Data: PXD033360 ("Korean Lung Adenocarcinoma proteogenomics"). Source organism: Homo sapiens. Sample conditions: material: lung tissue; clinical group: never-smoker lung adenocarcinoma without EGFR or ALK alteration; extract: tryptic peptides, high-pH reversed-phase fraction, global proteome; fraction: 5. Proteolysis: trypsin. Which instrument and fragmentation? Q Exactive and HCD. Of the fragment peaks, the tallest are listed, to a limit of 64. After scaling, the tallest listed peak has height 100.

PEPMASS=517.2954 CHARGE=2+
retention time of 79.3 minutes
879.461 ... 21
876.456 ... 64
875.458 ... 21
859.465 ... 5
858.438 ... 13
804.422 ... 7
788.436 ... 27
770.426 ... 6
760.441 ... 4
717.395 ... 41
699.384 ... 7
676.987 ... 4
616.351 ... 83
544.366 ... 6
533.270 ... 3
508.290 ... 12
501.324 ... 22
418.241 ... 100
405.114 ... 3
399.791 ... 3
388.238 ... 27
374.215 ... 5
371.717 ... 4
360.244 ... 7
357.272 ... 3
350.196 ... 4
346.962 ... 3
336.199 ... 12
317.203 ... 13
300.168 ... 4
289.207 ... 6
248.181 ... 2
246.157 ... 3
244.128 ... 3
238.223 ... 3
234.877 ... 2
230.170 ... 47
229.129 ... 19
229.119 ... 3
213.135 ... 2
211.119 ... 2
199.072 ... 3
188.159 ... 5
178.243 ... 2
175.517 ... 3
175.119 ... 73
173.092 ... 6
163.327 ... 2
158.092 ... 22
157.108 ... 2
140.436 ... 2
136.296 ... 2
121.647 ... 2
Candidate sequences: {"[+229.1629]-SALDTAAR": 0.99}
Modifications: a TMT 6/10/11-plex tag on the N-terminus | Theoretical neutral mass: 1032.5767 Da | Mass error: -0.4 ppm | From protein: Protein FAM3C (FAM3C, Q92520) | Position in protein: 42-49 | Species: Homo sapiens
Ion assignments: 157.108 (y1-H2O) | 158.092 (y1-NH3) | 173.092 (TA internal) | 175.119 (y1) | 229.119 (LD internal) | 229.129 (y2-NH3) | 230.170 (tag ion) | 244.128 (TAA internal) | 246.157 (y2) | 289.207 (a1) | 300.168 (y3-NH3) | 317.203 (b1) | 350.196 (y7-H2O++) | 360.244 (a2) | 388.238 (b2) | 418.241 (y4) | 501.324 (b3) | 508.290 (prec-H2O++) | 533.270 (y5) | 616.351 (b4) | 699.384 (b5-H2O) | 717.395 (b5) | 760.441 (a6) | 770.426 (b6-H2O) | 788.436 (b6) | 859.465 (b7)